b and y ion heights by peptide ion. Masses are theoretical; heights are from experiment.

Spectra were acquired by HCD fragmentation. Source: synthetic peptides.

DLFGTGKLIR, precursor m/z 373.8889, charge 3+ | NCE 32
175.119 ... 531 y1
229.118 ... 188 b2
265.195 ... 62 y4^2
288.203 ... 312 y2
293.705 ... 312 y5^2
344.229 ... 500 y6^2
372.740 ... 938 y7^2
401.287 ... 938 y3
446.274 ... 562 y8^2
529.382 ... 281 y4
586.404 ... 1000 y5
687.451 ... 438 y6
744.473 ... 781 y7

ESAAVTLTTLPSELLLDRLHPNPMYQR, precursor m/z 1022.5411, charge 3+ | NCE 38
175.119 ... 1000 y1
217.082 ... 221 b2
288.119 ... 674 b3
303.178 ... 147 y2
359.156 ... 516 b4
458.225 ... 74 b5
466.241 ... 158 y3
559.272 ... 74 b6
656.341 ... 989 y10^2
694.334 ... 316 y5
883.480 ... 211 y14^2
905.430 ... 916 y7
948.001 ... 63 y15^2
1040.044 ... 463 y17^2
1042.489 ... 305 y8
1096.586 ... 221 y18^2
1147.110 ... 179 y19^2
1155.573 ... 211 y9
1197.634 ... 337 y20^2
1254.176 ... 147 y21^2
1304.699 ... 295 y22^2
1311.674 ... 126 y10

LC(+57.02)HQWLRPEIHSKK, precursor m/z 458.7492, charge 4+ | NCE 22
274.122 ... 136 b2
306.695 ... 227 y5^2
362.240 ... 45 y3
520.292 ... 1000 y12^3
562.628 ... 91 b13^3
573.635 ... 409 y13^3
610.803 ... 273 b9^2
667.345 ... 45 b10^2

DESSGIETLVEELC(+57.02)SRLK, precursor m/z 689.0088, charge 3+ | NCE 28
245.077 ... 440 b2
332.109 ... 80 b3
476.162 ... 10 b5
623.845 ... 10 y10^2
663.361 ... 20 y5
674.369 ... 60 y11^2
738.890 ... 210 y12^2
795.432 ... 90 y13^2
823.943 ... 320 y14^2
867.459 ... 380 y15^2
905.487 ... 10 y7
910.975 ... 1000 y16^2
1034.530 ... 20 y8
1133.598 ... 20 y9

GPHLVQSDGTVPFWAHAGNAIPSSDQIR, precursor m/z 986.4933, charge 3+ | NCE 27
175.119 ... 67 y1
292.140 ... 333 b3
405.224 ... 533 b4
416.262 ... 133 y3
504.293 ... 533 b5
632.352 ... 267 b6
683.347 ... 267 y13^2
718.866 ... 67 y14^2
719.383 ... 133 b7
802.405 ... 1000 y7
811.905 ... 67 y15^2
834.410 ... 133 b8
865.426 ... 200 b16^2
900.944 ... 200 b17^2
915.489 ... 200 y8
929.455 ... 200 b18^2
933.966 ... 600 y17^2
983.500 ... 67 y18^2
1021.995 ... 200 b20^2
1062.535 ... 267 y20^2
1078.537 ... 333 b21^2
1091.548 ... 333 b11
1100.569 ... 133 y10
1120.048 ... 133 y21^2
1157.591 ... 533 y11
1163.564 ... 400 y22^2
1227.594 ... 467 y23^2
1228.628 ... 600 y12
1277.128 ... 467 y24^2
1333.670 ... 133 y25^2
1365.687 ... 200 y13
1436.724 ... 67 y14
1592.786 ... 133 b15
1866.925 ... 67 y17